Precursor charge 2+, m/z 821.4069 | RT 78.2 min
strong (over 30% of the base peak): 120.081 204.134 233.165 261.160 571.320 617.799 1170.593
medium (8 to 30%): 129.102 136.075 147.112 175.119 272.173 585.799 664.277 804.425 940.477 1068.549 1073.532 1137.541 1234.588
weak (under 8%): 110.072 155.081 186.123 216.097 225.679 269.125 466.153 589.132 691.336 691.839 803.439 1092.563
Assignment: FIFPGGGTM(ox)FPNGVGK
Match probability: 0.90
Next best: none found
Modified residues: oxidation on M9 | Mass error: -1.7 ppm | Intensity explained: 81% | Cleavages seen: 6 of 15 | Protein match: Methyltransferase (LOC101251208, A0A3Q7IMD4) | Position in protein: 163-178 | Measured neutral mass: 1640.799 Da
Peaks accounted for:
| m/z | ion |
|---|---|
| 147.112 | y1 |
| 204.134 | y2 |
| 571.320 | y6 |
| 1137.541 | y12 |
| 1234.588 | y13 |
| 617.799 | y13++ |
| 691.336 | y14++ |
| 261.160 | b2 |
| 129.102 | y1-H2O |
| 186.123 | y2-H2O |
| 1073.532 | y12-CH4SO |
| 1170.593 | y13-CH4SO |
| 585.799 | y13-CH4SO++ |
| 233.165 | a2 |
| 155.081 | internal-PG |
| 216.097 | internal-GGT |
| 269.125 | internal-PNG |
| 120.081 | imm(F) |
| 691.839 | y14++ iso1 |

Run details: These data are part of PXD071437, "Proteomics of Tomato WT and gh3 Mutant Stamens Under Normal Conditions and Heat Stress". Sample species: Solanum lycopersicum. Sample details: strain: Micro-Tom; material: stamens from 10 mm floral buds. Protease for the digest: trypsin. Instrument = Q Exactive.